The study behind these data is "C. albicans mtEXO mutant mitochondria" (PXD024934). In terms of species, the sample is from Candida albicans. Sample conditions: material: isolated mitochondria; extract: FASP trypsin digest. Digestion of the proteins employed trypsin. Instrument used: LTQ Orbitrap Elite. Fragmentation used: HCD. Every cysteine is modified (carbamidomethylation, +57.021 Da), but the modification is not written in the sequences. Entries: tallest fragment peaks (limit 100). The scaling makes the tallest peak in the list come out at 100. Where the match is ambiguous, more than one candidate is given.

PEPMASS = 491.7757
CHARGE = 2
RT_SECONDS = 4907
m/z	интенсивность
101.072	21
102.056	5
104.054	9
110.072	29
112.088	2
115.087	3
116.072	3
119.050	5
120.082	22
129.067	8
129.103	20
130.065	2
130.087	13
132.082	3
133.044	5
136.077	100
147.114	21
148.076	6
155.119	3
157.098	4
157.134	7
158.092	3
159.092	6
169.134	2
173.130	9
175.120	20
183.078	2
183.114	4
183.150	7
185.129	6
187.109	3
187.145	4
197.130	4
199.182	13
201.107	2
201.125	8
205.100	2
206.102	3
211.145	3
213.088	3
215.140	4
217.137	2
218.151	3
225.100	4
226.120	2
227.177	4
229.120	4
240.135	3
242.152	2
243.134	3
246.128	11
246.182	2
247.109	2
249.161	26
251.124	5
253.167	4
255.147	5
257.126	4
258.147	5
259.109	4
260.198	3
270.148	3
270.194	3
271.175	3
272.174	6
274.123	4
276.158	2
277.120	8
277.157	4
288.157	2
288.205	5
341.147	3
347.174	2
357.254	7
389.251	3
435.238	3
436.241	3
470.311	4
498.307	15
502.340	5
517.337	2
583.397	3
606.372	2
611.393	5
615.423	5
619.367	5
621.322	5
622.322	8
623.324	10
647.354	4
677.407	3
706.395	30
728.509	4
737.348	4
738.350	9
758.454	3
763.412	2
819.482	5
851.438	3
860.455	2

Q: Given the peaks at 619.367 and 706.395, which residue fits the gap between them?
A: Subtraction gives 87.028, which matches the residue mass of serine (S) (87.032).

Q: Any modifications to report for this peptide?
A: Modifications to report: none.

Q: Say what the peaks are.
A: 175.120 = y1 | 288.205 = y2 | 619.367 = y5 | 706.395 = y6 | 819.482 = y7 | 277.157 = b2 | 158.092 = y1-NH3 | 270.194 = y2-H2O | 271.175 = y2-NH3 | 249.161 = a2 | 270.148 = internal-LSS-H2O | 288.157 = internal-LSS | 104.054 = M immonium | 112.088 = R-NH3 immonium | 136.077 = Y immonium

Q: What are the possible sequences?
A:
#1 YLSSLMLR	0.95

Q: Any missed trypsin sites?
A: Count: 0.